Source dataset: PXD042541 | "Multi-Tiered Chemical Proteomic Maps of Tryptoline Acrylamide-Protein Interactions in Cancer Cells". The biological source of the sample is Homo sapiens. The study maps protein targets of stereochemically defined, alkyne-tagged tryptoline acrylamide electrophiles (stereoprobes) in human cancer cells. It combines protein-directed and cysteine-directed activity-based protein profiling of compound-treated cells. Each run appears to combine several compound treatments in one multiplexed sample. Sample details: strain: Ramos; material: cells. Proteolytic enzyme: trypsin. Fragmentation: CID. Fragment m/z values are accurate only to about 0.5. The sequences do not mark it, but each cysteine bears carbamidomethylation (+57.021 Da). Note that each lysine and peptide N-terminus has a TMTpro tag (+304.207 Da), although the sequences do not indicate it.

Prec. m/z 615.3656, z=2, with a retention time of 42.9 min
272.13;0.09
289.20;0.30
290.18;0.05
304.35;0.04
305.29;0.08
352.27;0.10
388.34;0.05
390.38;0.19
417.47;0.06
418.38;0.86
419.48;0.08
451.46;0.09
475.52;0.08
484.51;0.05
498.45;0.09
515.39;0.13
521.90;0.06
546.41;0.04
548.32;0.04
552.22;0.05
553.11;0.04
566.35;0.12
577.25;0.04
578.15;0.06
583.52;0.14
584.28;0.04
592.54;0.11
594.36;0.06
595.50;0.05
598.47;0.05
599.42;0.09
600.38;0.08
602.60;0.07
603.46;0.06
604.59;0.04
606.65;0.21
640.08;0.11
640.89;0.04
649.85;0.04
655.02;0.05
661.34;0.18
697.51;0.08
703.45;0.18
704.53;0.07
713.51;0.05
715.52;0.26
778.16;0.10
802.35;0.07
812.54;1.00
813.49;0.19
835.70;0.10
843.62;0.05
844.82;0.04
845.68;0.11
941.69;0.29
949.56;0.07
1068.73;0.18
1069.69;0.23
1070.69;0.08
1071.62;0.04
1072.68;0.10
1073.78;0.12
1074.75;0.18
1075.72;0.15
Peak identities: 289.20 (y2), 812.54 (y7), 602.60 (b3), 941.69 (b6), 272.13 (y2-NH3), 697.51 (b4-H2O), 390.38 (a1), 418.38 (b1 or y3), 515.39 (y4 or b2), 715.52 (b4 or y6), 606.65 (p-H2O++), 813.49 (y7 iso1)
Assignment: LPSIPENR 0.98
PTMs: only the fixed ones | Monoisotopic mass: 1228.7100 Da | Precursor mass error: +5.4 ppm | Bond coverage: 3 of 7 | Observed mass: 1228.717 Da | Residues whose order the peaks leave open: P2-S3, I4-E6, N7-R8